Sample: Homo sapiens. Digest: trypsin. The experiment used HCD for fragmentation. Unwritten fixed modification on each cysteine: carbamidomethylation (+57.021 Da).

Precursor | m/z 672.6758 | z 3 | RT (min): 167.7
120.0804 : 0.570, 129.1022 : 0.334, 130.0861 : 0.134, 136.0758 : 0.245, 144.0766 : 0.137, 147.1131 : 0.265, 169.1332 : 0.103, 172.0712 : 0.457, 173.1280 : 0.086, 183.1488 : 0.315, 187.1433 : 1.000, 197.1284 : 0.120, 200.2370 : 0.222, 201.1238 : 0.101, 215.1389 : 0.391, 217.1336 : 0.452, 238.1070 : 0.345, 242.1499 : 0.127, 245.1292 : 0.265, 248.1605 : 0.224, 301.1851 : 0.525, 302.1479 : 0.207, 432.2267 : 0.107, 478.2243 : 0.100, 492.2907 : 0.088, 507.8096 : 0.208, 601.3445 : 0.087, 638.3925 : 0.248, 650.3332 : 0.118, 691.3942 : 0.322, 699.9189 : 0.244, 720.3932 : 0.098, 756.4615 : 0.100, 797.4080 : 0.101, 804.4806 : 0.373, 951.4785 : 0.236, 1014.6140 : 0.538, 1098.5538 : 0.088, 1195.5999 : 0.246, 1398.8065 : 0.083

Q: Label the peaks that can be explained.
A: {"120.0804": "immonium F", "301.1851": "y3", "129.1022": "y1-H2O", "147.1131": "y1", "1195.5999": "y11", "136.0758": "immonium Y", "951.4785": "y9", "302.1479": "PFG internal", "130.0861": "y1-NH3", "650.3332": "y6", "432.2267": "y4", "201.1238": "b2", "797.4080": "y7", "478.2243": "b4", "1098.5538": "y10", "173.1280": "a2"}

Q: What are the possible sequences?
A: LSYNIMVPFGPFAFMPGK (high)

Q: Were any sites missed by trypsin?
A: No missed sites.

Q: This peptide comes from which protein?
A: Unconventional prefoldin RPB5 interactor 1 (URI1, O94763), residues 72 to 89.

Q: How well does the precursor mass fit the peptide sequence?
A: The calculated m/z comes out at 672.6756, for an error of +0.3 ppm.

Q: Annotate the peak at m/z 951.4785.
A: You are looking at y9 at m/z 951.4785, which corresponds to the last 9 residues (GPFAFMPGK), charge 1+.